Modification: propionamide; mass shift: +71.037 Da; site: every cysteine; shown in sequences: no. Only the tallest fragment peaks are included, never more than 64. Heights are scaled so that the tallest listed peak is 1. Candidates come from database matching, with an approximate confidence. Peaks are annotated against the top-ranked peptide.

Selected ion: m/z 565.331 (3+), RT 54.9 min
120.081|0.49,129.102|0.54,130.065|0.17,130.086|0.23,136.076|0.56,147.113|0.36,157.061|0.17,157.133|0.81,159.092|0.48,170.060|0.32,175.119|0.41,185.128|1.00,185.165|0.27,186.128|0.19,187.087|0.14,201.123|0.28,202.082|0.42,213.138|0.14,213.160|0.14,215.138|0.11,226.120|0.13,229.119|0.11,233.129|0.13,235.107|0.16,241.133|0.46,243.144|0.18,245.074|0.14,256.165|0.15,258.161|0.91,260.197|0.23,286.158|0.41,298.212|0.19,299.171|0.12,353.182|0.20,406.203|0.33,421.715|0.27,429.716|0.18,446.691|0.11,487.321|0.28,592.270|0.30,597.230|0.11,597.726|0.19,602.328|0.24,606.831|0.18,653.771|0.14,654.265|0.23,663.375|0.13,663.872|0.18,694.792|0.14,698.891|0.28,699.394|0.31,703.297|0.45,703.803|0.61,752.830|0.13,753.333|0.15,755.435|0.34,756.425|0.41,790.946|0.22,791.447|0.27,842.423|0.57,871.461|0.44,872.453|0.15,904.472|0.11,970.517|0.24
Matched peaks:
147.11: y1 +K
260.20: y2 +I
487.32: y4 +VQ
699.39: y6 +PD
756.43: y7 +G
871.46: y8 +D
970.52: y9 +V
606.83: y11^2 +NK
663.38: y12^2 +L
698.89: y13^2 +A
755.44: y14^2 +L
790.95: y15^2 +A
185.13: b2 +IA
298.21: b3 +L
129.10: y1-H2O
130.09: y1-NH3
157.13: a2
256.17: int. ALA
299.17: int. ALN
663.87: y12^2 13C
791.45: y15^2 13C
Suggested sequence: IALALNKVDGPDVQIK, near certain
Modified residues: none
Elemental formula: C76H132N20O23
Calculated mass: 1692.9774 Da
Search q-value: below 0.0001
Organism: Bos taurus

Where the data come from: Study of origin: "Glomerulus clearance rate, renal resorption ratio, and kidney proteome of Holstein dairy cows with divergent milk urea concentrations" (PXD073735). Species sampled: Bos taurus. Sample details: strain: German Holstein; material: kidney cortex and medulla; medium: total mixed ration, 15% crude protein. The protease used was trypsin. Mass spectrometer: Q Exactive HF.